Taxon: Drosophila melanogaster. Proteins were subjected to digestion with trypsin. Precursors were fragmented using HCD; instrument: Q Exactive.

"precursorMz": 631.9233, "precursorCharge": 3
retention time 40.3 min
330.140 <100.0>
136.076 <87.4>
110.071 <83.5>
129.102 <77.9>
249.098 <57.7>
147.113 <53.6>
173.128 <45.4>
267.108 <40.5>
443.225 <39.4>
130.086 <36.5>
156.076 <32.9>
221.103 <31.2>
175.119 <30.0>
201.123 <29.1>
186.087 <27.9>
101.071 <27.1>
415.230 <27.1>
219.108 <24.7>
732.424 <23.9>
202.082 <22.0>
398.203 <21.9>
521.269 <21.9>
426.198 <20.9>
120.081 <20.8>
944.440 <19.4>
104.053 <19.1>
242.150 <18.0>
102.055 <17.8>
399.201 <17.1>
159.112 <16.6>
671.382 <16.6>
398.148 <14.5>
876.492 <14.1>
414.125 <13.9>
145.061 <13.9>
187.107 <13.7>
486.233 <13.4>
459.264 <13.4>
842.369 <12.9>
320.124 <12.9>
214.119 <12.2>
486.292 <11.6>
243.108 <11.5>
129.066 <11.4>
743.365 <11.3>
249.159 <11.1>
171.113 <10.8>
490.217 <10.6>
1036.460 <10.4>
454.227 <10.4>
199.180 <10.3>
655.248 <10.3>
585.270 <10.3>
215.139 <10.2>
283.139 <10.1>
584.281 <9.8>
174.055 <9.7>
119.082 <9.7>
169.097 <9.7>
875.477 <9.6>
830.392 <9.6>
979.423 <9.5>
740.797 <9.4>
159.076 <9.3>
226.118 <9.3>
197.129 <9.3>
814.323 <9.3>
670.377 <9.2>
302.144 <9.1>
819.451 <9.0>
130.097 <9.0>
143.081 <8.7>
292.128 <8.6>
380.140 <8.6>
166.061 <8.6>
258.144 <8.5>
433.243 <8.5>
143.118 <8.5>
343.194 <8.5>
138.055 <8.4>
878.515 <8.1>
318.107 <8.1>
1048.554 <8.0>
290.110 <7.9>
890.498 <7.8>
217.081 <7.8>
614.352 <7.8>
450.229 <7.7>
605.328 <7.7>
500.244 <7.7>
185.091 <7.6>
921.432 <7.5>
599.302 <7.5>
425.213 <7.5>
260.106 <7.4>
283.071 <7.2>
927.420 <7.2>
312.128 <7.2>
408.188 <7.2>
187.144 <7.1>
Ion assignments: y1 (147.113), y4 (454.227), y5 (585.270), y7 (842.369), y8 (979.423), y8++ (490.217), y13++ (814.323), b2 (267.108), b3 (398.148), b5 (655.248), y1-H2O (129.102), y1-NH3 (130.086), b2-H2O (249.098), b3-H2O (380.140), a1 (102.055), immonium Q (101.071), immonium M (104.053), immonium H (110.071), immonium Y (136.076)
Best hit: EHMQEEMHEQMSGYK
Match confidence: very high
Lower-ranked matches: nothing close
Formula: C77H116N22O28S3 | Calculated mass: 1892.7492 Da | Intensity explained: 34% | Backbone bonds with an ion: 8 of 14 | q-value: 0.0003 | Measured neutral mass: 1892.748 Da | Stretches of unproven order: E1-H2, Q4-E5, E6-M7, E9-Q10, S12-Y14